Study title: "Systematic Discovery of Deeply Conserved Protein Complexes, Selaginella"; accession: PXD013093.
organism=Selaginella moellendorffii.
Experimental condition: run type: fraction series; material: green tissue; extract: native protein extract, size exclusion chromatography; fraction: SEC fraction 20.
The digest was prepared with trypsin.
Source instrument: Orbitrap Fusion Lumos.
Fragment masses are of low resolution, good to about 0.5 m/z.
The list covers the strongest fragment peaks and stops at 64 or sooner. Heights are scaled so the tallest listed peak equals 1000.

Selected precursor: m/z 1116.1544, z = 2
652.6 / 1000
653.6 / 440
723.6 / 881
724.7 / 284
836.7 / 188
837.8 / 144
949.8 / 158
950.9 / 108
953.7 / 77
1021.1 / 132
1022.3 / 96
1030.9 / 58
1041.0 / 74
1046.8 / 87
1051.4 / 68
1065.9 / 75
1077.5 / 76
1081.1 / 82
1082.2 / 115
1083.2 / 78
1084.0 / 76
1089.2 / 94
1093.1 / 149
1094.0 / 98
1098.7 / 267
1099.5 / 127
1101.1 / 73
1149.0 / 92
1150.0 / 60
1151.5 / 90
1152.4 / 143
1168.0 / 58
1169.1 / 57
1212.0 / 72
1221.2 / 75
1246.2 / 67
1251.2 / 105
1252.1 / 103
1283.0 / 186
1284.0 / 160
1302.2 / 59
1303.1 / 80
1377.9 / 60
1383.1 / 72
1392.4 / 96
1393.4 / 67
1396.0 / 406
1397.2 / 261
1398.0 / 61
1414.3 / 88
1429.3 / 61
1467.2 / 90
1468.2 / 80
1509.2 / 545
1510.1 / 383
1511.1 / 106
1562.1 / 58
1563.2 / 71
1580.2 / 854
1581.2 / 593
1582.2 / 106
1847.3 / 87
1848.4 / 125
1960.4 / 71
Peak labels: 652.6 = y6 | 723.6 = y7 | 836.7 = y8 | 949.8 = y9 | 1021.1 = y10 | 1149.0 = y11 | 1212.0 = b11 | 1283.0 = b12 | 1396.0 = b13 | 1509.2 = b14 | 1580.2 = b15 | 1847.3 = b18 | 1960.4 = b19 | 953.7 = b9-17 | 1065.9 = b10-18 | 1377.9 = b13-18 | 1562.1 = b15-18 | 1563.2 = b15-17 | 653.6 = y6 M+1 | 724.7 = y7 M+1 | 950.9 = y9 M+1 | 1150.0 = y11 M+1 | 1284.0 = b12 M+1 | 1397.2 = b13 M+1 | 1510.1 = b14 M+1 | 1581.2 = b15 M+1
What it could be:
  LGEVLISEELQALLAPAVLPR (90%)
Modifications: none
Precursor mass error: +0.3 ppm
Explained intensity: 67%
Bond coverage: 8 of 20
Protein: Plastid lipid-associated protein/fibrillin conserved domain-containing protein (SELMODRAFT_422148, D8SHH7)
Neutral mass: 2230.294 Da